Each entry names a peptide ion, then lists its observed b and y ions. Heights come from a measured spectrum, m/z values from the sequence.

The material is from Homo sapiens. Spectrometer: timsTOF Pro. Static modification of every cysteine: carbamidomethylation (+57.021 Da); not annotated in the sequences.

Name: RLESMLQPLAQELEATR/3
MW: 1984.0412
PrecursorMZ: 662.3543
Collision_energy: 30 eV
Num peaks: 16
347.204 416 y3
365.699 875 b6++
429.729 970 b7++
476.246 904 y4
486.267 642 b4
564.306 831 y10++
589.330 591 y5
617.308 561 b5
718.373 372 y6
730.392 467 b6
846.432 394 y7
858.435 211 y15++
858.450 999 b7
917.469 401 y8
1030.553 66 y9
1127.605 751 y10

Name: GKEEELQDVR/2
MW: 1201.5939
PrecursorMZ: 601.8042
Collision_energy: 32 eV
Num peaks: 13
274.187 537 y2
315.166 583 b3
444.209 577 b4
517.273 429 y4
573.251 537 b5
630.357 825 y5
686.336 416 b6
759.400 134 y6
814.394 309 b7
888.442 999 y7
929.421 288 b8
1017.485 912 y8
1028.490 523 b9

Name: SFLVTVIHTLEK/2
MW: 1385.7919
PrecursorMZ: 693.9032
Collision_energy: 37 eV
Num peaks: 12
235.108 392 b2
348.192 300 b3
389.239 460 y3
447.260 711 b4
490.287 515 y4
548.308 999 b5
627.346 447 y5
740.430 398 y6
839.499 61 y7
940.546 729 y8
1039.615 600 y9
1152.699 313 y10